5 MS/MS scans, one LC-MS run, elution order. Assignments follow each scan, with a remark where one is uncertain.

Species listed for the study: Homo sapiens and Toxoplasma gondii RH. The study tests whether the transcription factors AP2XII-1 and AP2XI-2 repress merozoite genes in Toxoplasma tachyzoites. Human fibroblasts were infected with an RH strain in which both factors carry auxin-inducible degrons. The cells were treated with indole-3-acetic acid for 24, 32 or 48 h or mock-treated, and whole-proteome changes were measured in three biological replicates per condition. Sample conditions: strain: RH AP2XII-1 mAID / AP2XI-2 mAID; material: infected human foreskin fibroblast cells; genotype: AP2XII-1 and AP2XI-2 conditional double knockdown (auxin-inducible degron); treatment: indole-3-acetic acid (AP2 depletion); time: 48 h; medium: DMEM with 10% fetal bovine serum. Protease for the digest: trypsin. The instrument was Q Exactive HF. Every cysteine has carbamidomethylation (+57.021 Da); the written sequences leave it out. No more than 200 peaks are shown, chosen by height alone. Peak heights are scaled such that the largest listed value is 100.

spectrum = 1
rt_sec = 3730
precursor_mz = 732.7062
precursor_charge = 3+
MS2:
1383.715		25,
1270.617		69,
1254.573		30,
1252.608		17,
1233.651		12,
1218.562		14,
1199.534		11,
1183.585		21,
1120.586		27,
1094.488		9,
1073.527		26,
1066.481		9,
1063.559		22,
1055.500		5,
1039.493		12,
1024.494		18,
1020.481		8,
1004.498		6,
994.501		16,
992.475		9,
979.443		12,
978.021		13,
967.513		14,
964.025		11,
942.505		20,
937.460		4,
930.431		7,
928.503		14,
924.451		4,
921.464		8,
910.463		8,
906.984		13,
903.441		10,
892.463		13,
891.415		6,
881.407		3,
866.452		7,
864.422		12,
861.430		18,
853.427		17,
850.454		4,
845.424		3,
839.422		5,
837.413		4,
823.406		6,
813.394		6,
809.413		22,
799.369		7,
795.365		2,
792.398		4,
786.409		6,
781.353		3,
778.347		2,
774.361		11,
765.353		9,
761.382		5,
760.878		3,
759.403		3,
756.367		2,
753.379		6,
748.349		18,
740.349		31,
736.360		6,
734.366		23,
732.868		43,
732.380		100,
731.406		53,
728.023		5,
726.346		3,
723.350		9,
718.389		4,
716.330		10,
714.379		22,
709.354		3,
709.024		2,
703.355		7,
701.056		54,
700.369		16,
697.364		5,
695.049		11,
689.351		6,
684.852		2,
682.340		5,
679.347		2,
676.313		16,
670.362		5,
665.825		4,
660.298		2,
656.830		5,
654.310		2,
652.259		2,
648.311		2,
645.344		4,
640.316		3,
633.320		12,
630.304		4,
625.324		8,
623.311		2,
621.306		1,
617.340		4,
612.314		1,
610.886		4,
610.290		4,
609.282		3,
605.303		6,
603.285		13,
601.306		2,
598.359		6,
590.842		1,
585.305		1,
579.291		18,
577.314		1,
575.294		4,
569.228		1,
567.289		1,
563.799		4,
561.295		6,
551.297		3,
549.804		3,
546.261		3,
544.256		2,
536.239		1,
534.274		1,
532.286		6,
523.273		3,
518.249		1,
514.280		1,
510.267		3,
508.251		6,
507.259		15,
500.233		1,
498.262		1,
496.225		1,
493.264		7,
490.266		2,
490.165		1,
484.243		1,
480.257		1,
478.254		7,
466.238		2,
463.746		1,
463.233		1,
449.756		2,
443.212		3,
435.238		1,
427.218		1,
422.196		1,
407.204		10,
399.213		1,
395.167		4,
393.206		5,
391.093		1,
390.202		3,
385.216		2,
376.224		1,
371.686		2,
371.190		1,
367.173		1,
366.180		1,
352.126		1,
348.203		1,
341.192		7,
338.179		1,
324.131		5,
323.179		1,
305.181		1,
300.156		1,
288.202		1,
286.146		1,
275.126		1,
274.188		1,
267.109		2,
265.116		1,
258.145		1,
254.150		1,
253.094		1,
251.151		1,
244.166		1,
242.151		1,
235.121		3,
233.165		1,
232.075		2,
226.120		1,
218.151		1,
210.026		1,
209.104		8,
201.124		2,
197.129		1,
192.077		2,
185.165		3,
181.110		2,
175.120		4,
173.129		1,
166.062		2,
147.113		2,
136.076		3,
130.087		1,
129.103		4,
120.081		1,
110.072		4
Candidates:
  AHDALAPHISSETLQFHHGK | 99%
Labelled peaks:
147.113 → y(1)
341.192 → y(3)
478.254 → y(4)
625.324 → y(5)
753.379 → y(6)
866.452 → y(7)
967.513 → y(8)
1183.585 → y(10)
1270.617 → y(11)
1383.715 → y(12)
760.878 → y(13)++
809.413 → y(14)++
994.501 → y(18)++
709.024 → y(19)+++
209.104 → b(2)
324.131 → b(3)
395.167 → b(4)
508.251 → b(5)
579.291 → b(6)
813.394 → b(8)
407.204 → b(8)++
463.746 → b(9)++
507.259 → b(10)++
665.825 → b(13)++
786.409 → b(15)++
129.103 → y(1)-H2O
130.087 → y(1)-NH3
736.360 → y(6)-NH3
1252.608 → y(11)-H2O
892.463 → y(16)-H2O++
498.262 → b(10)-H2O++
656.830 → b(13)-H2O++
181.110 → a(2)
367.173 → a(4)
480.257 → a(5)
551.297 → a(6)
300.156 → internal-DAL
348.203 → internal-PHI
371.190 → internal-DALA
422.196 → internal-FHH
435.238 → internal-PHIS
490.266 → internal-TLQF
110.072 → imm H
120.081 → imm F
709.354 → y(19)+++ isotope

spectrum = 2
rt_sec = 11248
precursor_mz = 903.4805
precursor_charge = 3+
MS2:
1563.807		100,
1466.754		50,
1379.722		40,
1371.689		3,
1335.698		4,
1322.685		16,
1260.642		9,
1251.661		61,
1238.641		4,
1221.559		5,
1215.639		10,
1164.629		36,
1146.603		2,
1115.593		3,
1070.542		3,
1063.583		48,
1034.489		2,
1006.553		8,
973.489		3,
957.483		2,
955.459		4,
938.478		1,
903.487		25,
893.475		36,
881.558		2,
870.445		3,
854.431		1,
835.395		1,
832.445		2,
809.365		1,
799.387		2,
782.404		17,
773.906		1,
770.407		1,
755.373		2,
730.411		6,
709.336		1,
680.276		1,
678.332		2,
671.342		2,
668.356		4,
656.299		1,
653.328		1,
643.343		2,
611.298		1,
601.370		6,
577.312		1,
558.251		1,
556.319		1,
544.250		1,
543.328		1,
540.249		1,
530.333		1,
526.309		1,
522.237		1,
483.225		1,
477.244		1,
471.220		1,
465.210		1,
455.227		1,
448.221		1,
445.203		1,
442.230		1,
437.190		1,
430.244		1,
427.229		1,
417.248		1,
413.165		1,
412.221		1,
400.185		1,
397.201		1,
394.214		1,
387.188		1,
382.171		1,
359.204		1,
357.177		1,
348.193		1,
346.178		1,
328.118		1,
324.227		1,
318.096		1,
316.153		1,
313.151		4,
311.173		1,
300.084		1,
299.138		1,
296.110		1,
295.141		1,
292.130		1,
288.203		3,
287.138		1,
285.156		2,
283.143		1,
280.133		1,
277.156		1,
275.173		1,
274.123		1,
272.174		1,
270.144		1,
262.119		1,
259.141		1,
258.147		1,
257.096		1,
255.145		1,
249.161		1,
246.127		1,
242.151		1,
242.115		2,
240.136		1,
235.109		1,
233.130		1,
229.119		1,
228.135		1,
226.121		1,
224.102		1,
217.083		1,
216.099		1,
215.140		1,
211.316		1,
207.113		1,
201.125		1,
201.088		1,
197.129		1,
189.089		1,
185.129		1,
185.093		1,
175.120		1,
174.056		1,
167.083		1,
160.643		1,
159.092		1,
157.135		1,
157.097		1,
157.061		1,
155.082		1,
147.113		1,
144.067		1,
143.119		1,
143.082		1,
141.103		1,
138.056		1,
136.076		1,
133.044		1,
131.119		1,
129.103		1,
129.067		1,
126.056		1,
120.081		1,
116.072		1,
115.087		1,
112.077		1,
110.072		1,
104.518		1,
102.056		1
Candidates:
  RGTTLSAQPKPSAFGERLASYLDSR | 55%
  MGHRTLASTPALWASIPCPRSELR isolated at M+1 | 20%
More than one sequence is compatible with the scan.
Labelled peaks for the first candidate:
175.120 → y(1)
189.089 → y(3)++
653.328 → y(5)
397.201 → y(7)-H2O++
1466.754 → y(13)-H2O
938.478 → y(17)-H2O++
1215.639 → b(23)-NH3++
102.056 → imm E
120.081 → imm F
136.076 → imm Y

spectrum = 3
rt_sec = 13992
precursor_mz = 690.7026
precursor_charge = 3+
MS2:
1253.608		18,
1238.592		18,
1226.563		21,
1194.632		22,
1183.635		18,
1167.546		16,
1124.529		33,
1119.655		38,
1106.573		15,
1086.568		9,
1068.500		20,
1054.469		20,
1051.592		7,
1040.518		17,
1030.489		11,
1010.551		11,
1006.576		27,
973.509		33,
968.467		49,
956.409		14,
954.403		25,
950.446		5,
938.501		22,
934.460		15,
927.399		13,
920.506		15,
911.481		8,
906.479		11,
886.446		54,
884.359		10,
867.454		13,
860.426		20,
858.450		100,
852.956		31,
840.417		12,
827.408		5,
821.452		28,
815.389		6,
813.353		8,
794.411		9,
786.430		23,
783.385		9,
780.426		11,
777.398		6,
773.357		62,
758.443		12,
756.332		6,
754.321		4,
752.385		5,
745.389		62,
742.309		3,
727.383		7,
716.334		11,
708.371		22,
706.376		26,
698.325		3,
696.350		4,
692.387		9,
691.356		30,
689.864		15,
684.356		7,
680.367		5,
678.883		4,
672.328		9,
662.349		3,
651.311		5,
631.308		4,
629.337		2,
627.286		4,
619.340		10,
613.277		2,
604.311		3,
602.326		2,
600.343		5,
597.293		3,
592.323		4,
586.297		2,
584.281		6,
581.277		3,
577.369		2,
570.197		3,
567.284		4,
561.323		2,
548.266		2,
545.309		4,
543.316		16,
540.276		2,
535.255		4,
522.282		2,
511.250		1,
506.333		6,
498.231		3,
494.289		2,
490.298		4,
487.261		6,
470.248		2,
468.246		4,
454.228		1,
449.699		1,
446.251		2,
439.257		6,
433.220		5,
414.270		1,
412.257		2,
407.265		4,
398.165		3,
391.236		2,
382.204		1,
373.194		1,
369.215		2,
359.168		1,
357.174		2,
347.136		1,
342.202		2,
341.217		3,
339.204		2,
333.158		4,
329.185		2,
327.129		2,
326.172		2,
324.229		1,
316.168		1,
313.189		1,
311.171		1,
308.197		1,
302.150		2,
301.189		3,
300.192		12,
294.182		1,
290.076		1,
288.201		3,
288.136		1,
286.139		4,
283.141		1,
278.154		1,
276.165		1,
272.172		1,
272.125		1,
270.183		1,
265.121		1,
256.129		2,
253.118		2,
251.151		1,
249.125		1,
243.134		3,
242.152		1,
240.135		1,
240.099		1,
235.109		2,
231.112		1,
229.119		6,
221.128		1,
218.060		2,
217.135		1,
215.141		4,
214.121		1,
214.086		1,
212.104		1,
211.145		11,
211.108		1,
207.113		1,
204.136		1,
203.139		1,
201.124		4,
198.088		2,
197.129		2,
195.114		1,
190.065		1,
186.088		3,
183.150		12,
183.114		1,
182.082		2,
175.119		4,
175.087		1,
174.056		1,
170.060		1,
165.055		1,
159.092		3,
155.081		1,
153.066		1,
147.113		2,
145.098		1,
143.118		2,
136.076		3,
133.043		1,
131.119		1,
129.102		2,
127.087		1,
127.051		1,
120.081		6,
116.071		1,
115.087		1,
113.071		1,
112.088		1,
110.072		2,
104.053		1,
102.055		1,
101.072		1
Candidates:
  RFEPEGGIPLLDPIQEMK isolated at M+1 | 99%
Labelled peaks:
147.113 → y(1)
278.154 → y(2)
535.255 → y(4)
745.389 → y(6)
373.194 → y(6)++
860.426 → y(7)
973.509 → y(8)
487.261 → y(8)++
1086.568 → y(9)
1183.635 → y(10)
592.323 → y(10)++
433.220 → b(3)
716.334 → b(6)
773.357 → b(7)
886.446 → b(8)
129.102 → y(1)-H2O
631.308 → y(5)-NH3
727.383 → y(6)-H2O
698.325 → b(6)-H2O
756.332 → b(7)-NH3
540.276 → b(10)-NH3++
858.450 → a(8)
684.356 → precursor-H2O+++
324.229 → internal-IPL
326.172 → internal-LDP
339.204 → internal-PIQ
342.202 → internal-LLD
357.174 → internal-EGGI
439.257 → internal-PLLD
454.228 → internal-DPIQ
468.246 → internal-PIQE
101.072 → imm Q
102.055 → imm E
104.053 → imm M
112.088 → imm R-NH3
120.081 → imm F

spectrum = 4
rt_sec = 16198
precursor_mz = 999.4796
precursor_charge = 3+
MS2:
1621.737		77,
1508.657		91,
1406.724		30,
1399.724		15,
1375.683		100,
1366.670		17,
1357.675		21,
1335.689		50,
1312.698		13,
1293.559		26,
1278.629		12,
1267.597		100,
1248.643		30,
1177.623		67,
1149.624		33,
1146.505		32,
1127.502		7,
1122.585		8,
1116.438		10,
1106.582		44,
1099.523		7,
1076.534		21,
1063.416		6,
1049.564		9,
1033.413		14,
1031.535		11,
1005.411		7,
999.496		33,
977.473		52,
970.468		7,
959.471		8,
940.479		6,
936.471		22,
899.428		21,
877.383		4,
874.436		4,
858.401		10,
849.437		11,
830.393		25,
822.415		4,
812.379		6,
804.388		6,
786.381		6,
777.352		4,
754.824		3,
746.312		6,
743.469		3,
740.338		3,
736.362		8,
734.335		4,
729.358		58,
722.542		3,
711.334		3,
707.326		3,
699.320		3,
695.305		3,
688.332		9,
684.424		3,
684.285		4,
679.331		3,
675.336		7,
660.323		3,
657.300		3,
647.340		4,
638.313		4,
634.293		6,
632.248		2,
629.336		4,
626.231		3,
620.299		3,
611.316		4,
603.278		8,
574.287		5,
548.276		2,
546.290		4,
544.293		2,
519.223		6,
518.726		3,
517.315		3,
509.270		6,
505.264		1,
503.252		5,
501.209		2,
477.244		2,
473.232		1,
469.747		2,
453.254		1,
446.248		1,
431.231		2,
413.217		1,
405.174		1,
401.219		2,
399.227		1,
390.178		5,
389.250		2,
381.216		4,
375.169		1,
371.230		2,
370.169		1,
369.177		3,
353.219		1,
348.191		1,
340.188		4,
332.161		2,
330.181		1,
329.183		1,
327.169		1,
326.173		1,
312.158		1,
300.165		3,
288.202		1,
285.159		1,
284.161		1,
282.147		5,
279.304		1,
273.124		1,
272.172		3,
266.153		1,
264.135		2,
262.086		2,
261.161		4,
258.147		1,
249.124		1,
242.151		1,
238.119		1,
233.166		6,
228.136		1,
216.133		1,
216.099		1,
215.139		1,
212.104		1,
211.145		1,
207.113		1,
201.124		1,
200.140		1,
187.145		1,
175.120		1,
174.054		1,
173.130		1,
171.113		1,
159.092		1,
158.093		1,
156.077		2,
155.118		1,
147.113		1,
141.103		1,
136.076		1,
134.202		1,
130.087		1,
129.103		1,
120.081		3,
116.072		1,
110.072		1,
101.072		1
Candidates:
  LFANSTEHMDFTNIPTTVFTPIEYAH | 99%
Labelled peaks:
156.077 → y(1)
390.178 → y(3)
519.223 → y(4)
729.358 → y(6)
830.393 → y(7)
977.473 → y(8)
1076.534 → y(9)
1278.629 → y(11)
1375.683 → y(12)
261.161 → b(2)
446.248 → b(4)
1146.505 → b(10)
1293.559 → b(11)
1508.657 → b(13)
754.824 → b(13)++
1621.737 → b(14)
501.209 → y(4)-H2O
711.334 → y(6)-H2O
812.379 → y(7)-H2O
959.471 → y(8)-H2O
1357.675 → y(12)-H2O
679.331 → y(12)-H2O++
1267.597 → y(22)-NH3++
746.312 → b(13)-NH3++
233.166 → a(2)
173.130 → internal-TV-CO
200.140 → internal-NI-CO
201.124 → internal-TV
211.145 → internal-IP
216.099 → internal-TN
228.136 → internal-NI
249.124 → internal-FT
329.183 → internal-TNI
330.181 → internal-TVF-H2O
340.188 → internal-PIE
348.191 → internal-TVF
399.227 → internal-PTTV
503.252 → internal-PIEY
546.290 → internal-PTTVF
574.287 → internal-PIEYA
647.340 → internal-PTTVFT
110.072 → imm H
120.081 → imm F
136.076 → imm Y

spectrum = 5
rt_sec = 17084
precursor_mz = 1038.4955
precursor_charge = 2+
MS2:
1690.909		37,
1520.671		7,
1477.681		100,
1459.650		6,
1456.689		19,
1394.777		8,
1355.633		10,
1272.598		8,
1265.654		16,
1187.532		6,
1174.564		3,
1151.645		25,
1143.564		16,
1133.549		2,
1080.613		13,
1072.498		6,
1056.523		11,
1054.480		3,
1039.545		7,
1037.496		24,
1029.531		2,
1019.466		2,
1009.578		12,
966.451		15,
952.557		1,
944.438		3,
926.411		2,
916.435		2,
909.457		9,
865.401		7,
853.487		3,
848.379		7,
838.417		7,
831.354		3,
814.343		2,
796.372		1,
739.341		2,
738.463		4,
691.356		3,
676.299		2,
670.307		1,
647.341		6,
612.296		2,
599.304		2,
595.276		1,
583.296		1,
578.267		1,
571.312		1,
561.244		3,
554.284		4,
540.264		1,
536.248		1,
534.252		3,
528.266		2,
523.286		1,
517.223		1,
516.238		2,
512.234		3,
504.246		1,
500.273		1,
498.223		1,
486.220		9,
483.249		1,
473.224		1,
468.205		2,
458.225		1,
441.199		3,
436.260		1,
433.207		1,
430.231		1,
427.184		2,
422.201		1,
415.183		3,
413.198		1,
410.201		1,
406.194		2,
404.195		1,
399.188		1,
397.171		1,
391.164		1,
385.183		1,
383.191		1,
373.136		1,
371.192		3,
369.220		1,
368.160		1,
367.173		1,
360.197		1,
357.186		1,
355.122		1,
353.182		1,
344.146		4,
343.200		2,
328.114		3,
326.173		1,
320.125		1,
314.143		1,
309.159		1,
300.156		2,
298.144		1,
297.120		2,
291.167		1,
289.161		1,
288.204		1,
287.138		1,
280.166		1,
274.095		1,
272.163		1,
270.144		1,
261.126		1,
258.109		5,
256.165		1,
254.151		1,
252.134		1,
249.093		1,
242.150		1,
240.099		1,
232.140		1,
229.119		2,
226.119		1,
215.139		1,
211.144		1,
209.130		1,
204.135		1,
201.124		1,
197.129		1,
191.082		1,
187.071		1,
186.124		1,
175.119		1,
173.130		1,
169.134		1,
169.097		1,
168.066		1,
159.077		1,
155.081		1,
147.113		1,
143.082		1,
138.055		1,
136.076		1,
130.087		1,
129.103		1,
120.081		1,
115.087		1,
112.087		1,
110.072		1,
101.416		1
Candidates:
  AADLDLPDDLATW(diox)LQDSGK | 90%
Labelled peaks:
147.113 → y(1)
204.135 → y(2)
291.167 → y(3)
406.194 → y(4)
534.252 → y(5)
647.341 → y(6)
865.401 → y(7)
966.451 → y(8)
1477.681 → y(13)
739.341 → y(13)++
143.082 → b(2)
258.109 → b(3)
371.192 → b(4)
486.220 → b(5)
599.304 → b(6)
926.411 → b(9)
129.103 → y(1)-H2O
130.087 → y(1)-NH3
186.124 → y(2)-H2O
516.238 → y(5)-H2O
517.223 → y(5)-NH3
848.379 → y(7)-NH3
1133.549 → y(10)-NH3
240.099 → b(3)-H2O
353.182 → b(4)-H2O
468.205 → b(5)-H2O
115.087 → a(2)
343.200 → a(4)
458.225 → a(5)
571.312 → a(6)
300.156 → internal-ADL
326.173 → internal-DLP
328.114 → internal-PDD
344.146 → internal-DLD
391.164 → internal-ATW(diox)
415.183 → internal-ADLD
433.207 → internal-TW(diox)L
441.199 → internal-DLPD
504.246 → internal-LATW(diox)
512.234 → internal-PDDLA